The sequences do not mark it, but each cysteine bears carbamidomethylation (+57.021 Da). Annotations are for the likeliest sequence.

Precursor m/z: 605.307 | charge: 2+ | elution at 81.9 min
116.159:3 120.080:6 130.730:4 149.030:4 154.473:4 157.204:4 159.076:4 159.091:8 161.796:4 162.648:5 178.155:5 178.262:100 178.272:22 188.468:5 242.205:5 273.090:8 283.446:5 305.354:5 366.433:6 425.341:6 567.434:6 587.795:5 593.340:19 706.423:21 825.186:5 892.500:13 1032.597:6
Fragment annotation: {"593.340": "y5", "706.423": "y6 +I", "892.500": "y7 +W", "159.076": "a2", "120.080": "imm. F", "159.091": "imm. W"}
Putative IDs:
- DAMWIGFLTR: 0.90
Modifications: none | Elemental formula: C56H84N14O14S | Theoretical neutral mass: 1208.6012 Da | Protein match: Acid ceramidase (ASAH1, A0A2I3NBT2) | Location: 261-270 | Order not shown by the fragments: D1-M3, G6-R10

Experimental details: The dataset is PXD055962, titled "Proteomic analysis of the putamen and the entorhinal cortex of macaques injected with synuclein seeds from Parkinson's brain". Cleaved with trypsin. Setup: Orbitrap Fusion Lumos, HCD.